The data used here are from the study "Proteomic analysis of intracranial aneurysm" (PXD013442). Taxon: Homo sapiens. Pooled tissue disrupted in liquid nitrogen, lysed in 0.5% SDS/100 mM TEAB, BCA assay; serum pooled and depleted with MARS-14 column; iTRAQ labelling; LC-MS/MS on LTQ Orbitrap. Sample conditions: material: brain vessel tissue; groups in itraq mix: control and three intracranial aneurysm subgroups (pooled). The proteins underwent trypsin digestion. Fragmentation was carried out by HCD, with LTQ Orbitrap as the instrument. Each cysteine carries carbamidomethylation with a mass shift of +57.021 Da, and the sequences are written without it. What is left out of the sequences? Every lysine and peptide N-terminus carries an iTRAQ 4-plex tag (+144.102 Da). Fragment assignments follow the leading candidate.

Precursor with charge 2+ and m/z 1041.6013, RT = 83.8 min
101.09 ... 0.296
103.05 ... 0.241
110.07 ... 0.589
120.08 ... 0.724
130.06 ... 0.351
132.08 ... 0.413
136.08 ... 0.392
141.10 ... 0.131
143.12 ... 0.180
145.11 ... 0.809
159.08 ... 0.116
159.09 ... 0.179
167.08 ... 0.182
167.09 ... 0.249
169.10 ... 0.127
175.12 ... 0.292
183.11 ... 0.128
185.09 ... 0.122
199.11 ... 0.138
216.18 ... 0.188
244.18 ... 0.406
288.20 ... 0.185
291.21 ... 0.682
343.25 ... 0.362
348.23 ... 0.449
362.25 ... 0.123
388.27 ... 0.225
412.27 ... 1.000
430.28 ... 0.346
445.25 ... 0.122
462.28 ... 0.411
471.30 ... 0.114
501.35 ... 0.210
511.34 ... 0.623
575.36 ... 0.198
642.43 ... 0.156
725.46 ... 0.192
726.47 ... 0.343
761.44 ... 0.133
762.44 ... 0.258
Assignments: 110.07 [immonium H], 145.11 [tag ion], 159.09 [immonium W], 216.18 [a1], 244.18 [b1], 291.21 [y1], 343.25 [b2], 348.23 [y2], 412.27 [b3-H2O], 430.28 [b3], 445.25 [y3-NH3], 462.28 [y3], 511.34 [b4-H2O], 575.36 [y4], 642.43 [b5], 725.46 [b6-H2O], 761.44 [y5]
Proposed peptide: VVSVLTVVHQDWLNGK
Match confidence: 99%
Molecular formula: C90[13C]6H156N24[15N]2O25
Theoretical neutral mass: 2081.1877 Da
Bonds covered: 9 of 15
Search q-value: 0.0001
Order not fixed by the main ion series: V4-L5, T6-D11